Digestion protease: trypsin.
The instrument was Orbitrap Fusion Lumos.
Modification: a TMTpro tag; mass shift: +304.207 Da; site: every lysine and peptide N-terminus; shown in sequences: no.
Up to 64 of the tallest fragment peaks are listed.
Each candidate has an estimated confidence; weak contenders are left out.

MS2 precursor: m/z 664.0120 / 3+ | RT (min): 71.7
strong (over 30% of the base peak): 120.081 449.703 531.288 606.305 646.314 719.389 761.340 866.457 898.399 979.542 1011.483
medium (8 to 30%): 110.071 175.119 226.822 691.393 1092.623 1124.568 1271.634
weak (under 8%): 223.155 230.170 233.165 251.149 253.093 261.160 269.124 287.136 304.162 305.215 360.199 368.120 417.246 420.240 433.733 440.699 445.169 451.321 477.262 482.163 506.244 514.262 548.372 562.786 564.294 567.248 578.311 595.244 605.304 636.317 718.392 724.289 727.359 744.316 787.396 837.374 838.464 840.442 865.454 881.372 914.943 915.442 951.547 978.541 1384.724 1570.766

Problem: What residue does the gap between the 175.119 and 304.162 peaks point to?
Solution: The residue matching the gap of 129.043 is glutamate (E), residue mass 129.043.

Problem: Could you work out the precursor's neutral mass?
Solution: Take the m/z, subtract 1.00728, multiply what remains by 3, and you get 1989.014 Da.

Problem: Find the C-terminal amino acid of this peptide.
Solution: R (arginine).

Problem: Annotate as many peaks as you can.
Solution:
m/z 719.389: b4
m/z 898.399: y7
m/z 866.457: b5
m/z 606.305: b3
m/z 761.340: y6
m/z 449.703: y7(2+)
m/z 1011.483: y8
m/z 979.542: b6
m/z 646.314: y5
m/z 120.081: imm F
m/z 531.288: y4
m/z 110.071: imm H
m/z 1124.568: y9
m/z 1271.634: y10
m/z 175.119: y1
m/z 1092.623: b7
m/z 691.393: a4
m/z 838.464: a5
m/z 506.244: y8(2+)
m/z 578.311: a3
m/z 420.240: b1
m/z 881.372: y7-NH3
m/z 477.262: b2
m/z 787.396: b11(2+)
m/z 251.149: internal-LH
m/z 253.093: internal-HD
m/z 951.547: a6
m/z 261.160: internal-IF
m/z 233.165: internal-IF-CO
m/z 417.246: y3
m/z 514.262: y4-NH3
m/z 1384.724: y11
m/z 304.162: y2
m/z 482.163: internal-HDDN
m/z 368.120: internal-HDD
m/z 636.317: y10(2+)
m/z 223.155: internal-LH-CO
m/z 287.136: y2-NH3
m/z 562.786: y9(2+)
m/z 744.316: y6-NH3
m/z 305.215: cleaved tag
m/z 440.699: y7-H2O(2+)

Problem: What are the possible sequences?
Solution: DGEIFLLHDDNLER (very strong)